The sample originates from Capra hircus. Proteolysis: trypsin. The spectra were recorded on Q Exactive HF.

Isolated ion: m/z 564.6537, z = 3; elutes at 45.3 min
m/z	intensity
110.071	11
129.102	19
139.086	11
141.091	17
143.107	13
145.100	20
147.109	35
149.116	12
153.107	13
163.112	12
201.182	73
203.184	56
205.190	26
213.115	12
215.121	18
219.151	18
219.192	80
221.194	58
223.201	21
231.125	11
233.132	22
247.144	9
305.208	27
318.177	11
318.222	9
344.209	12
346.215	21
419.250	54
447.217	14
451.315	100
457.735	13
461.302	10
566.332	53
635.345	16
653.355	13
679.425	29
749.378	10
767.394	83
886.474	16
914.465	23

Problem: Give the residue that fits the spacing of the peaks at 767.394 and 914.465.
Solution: The separation is 147.071, consistent with phenylalanine (F) at residue mass 147.068.

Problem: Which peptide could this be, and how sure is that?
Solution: [+304.2054]-NFSNFVLDK[+304.2054]
Conf.: almost certain

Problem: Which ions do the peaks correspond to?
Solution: {"305.208": "tag ion", "419.250": "b1", "451.315": "y1", "566.332": "b2", "635.345": "b3-H2O", "653.355": "b3", "679.425": "y3", "749.378": "b4-H2O", "767.394": "b4", "886.474": "a5", "914.465": "b5"}

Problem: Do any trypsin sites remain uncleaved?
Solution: No missed cleavages.

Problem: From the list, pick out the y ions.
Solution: y1 and y3.

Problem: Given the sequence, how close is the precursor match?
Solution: By calculation the m/z is 564.6574, which means an error of -6.6 ppm.

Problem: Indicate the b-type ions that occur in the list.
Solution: b1, b2, b3, b4 and b5.